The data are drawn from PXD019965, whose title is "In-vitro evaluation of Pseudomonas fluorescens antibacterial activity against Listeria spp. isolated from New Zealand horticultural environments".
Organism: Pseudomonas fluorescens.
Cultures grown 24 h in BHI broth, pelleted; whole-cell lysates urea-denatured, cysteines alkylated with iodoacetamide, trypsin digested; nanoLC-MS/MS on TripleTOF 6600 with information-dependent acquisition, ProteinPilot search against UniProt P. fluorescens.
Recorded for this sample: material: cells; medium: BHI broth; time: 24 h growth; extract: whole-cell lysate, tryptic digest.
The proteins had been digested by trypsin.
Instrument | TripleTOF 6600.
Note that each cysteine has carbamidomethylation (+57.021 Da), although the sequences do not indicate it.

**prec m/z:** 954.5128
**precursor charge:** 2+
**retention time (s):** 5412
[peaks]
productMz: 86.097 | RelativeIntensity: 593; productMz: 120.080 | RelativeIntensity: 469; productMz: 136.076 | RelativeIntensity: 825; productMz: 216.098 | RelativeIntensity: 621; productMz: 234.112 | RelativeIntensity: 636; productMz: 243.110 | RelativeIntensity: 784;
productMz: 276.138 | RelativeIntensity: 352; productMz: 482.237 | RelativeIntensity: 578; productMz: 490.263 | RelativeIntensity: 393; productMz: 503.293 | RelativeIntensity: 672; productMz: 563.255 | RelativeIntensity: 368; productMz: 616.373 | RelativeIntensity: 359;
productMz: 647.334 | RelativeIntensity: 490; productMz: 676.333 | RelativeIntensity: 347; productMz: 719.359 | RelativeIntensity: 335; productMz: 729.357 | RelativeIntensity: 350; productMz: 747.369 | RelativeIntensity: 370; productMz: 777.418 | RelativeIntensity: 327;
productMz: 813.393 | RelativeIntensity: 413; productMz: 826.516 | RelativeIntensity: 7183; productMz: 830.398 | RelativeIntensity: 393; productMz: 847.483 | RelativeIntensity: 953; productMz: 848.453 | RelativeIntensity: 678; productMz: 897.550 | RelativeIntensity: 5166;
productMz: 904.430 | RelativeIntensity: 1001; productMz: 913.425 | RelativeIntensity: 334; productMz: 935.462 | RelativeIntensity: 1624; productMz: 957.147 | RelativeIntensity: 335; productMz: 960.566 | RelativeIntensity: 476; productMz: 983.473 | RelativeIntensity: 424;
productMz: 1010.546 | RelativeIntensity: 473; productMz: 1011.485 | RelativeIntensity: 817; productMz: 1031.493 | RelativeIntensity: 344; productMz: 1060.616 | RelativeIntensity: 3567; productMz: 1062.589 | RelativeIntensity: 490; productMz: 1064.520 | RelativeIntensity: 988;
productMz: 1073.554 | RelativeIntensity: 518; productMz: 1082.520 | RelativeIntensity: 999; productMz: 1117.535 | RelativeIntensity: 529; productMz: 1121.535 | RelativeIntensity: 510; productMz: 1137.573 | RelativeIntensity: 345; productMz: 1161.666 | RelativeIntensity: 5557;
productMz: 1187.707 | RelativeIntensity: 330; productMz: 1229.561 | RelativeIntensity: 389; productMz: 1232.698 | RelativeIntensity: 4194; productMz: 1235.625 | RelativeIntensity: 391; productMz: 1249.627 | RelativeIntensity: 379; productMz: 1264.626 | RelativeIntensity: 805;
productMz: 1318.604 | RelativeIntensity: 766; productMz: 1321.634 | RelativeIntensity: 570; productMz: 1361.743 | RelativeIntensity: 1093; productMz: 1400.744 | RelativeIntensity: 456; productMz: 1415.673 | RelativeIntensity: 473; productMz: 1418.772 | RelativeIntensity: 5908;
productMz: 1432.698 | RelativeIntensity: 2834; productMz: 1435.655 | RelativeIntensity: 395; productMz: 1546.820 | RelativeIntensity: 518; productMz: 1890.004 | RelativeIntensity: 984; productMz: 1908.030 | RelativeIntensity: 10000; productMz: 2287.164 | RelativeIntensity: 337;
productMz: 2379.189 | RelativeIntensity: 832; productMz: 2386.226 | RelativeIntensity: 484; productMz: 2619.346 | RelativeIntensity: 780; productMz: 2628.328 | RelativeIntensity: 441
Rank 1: LTFQGEATYAPLLGTVAR [99%]
PTMs: none | Elemental formula: C87H138N22O26 | Theoretical neutral mass: 1907.0153 Da | Mass error: -2.2 ppm | Intensity explained: 67% | Cleavages seen: 10 of 17 | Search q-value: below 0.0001 | Protein match: Methionine import ATP-binding protein MetN 1 (metN1, Q3KK97) | Location: 267-284 | Organism: Pseudomonas fluorescens | Observed mass: 1907.011 Da
Ions assigned: 1908.030 [p], 826.516 [y8], 1418.772 [y14], 1161.666 [y11], 897.550 [y9], 1232.698 [y12], 1060.616 [y10], 1361.743 [y13], 1082.520 [b10], 1064.520 [b10-H2O], 136.076 [imm(Y)], 1011.485 [b9], 503.293 [y5], 86.097 [imm(L/I)], 1546.820 [y15], 120.080 [imm(F)], 1400.744 [y14-H2O], 830.398 [b8-H2O], 490.263 [b4], 747.369 [b7], 616.373 [y6], 729.357 [b7-H2O], 676.333 [b6]